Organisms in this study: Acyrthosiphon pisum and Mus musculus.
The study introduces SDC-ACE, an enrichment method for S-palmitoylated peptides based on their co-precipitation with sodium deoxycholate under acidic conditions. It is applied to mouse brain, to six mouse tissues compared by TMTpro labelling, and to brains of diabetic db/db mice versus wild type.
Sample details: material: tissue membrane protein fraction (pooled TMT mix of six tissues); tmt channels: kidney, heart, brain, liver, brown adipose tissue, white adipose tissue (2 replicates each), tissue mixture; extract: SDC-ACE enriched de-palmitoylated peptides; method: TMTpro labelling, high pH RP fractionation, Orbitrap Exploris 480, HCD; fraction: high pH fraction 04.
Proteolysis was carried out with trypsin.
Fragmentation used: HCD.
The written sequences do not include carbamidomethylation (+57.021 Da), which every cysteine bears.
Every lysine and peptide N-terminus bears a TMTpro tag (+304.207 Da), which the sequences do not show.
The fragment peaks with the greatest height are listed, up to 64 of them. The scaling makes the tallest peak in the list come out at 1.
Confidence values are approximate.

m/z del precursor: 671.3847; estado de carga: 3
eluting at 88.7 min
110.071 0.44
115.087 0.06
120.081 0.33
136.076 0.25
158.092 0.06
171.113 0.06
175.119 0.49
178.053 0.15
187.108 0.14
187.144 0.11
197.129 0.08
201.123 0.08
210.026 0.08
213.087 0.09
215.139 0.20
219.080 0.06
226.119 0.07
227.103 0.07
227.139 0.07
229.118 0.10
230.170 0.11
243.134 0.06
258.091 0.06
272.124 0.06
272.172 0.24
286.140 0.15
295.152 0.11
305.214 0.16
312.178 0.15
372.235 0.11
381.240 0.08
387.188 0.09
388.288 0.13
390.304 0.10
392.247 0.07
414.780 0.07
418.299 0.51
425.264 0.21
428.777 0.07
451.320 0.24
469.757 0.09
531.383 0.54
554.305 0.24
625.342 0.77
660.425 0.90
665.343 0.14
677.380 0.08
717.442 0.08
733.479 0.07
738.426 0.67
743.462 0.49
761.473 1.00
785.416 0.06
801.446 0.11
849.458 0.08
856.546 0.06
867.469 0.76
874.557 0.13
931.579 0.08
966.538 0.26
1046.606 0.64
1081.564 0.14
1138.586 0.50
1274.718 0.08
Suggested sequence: LLETLGDVEIAELHR (0.99)
Mods: only the fixed ones
Calculated monoisotopic mass: 2011.1274 Da
Share of listed intensity explained: 77%
Backbone bonds with an ion: 14 of 14
Protein: Platelet-derived growth factor receptor beta (Pdgfrb, P05622)
Taxon: Mus musculus
Stretches of unproven order: none
Marked peaks: 175.119 is y1; 312.178 is y2; 425.264 is y3; 554.305 is y4; 625.342 is y5; 738.426 is y6; 867.469 is y7; 966.538 is y8; 1081.564 is y9; 1138.586 is y10; 418.299 is b1; 531.383 is b2; 660.425 is b3; 761.473 is b4; 874.557 is b5; 931.579 is b6; 1046.606 is b7; 1274.718 is b9; 158.092 is y1-17; 295.152 is y2-17; 849.458 is y7-18; 743.462 is b4-18; 856.546 is b5-18; 390.304 is a1; 733.479 is a4; 171.113 is LG internal; 187.144 is TL-28 internal; 197.129 is TL-18 internal; 201.123 is VE-28 internal; 215.139 is TL internal; 229.118 is VE internal; 243.134 is LE internal; 272.124 is GDV internal; 286.140 is LGD internal; 387.188 is TLGD internal; 110.071 is imm(H); 305.214 is cleaved tag